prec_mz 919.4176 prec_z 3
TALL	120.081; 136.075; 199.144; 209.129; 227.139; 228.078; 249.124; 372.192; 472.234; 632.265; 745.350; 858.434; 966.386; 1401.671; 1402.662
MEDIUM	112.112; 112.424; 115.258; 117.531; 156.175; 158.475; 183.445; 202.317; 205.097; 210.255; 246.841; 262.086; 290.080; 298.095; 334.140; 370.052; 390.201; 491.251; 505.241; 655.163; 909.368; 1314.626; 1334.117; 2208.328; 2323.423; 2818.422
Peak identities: 112.112 -> a1; 120.081 -> immonium F; 136.075 -> immonium Y; 199.144 -> a2; 205.097 -> internal GF; 209.129 -> b2-H2O; 227.139 -> b2; 262.086 -> internal TC[Carbamidomethyl]; 290.080 -> internal C[Carbamidomethyl]E; 298.095 -> internal C[Carbamidomethyl]H; 334.140 -> internal EGF; 372.192 -> b3-H2O; 390.201 -> b3; 472.234 -> y4; 491.251 -> b4; 632.265 -> y5; 745.350 -> y6; 858.434 -> y7; 909.368 -> b7; 966.386 -> b8; 1314.626 -> y11; 1401.671 -> y12
Suggested sequence: [Delta:H(2)C(2)]-LSYTC[Carbamidomethyl]EEGFEISENNVIIC[Carbamidomethyl]HMGK
Match confidence: 90%
Modifications: an acetaldehyde adduct on the N-terminus, carbamidomethylation on C5 and carbamidomethylation on C19
Monoisotopic mass: 2755.2292 Da
Mass error: +0.7 ppm
Matched intensity: 68%
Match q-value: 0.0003
Observed mass: 2755.231 Da
Order not fixed by the main ion series: L1-S2, C5-E7, F9-I11, E13-V16, H20-K23

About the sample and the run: Digestion enzyme: trypsin. Instrument: Q Exactive.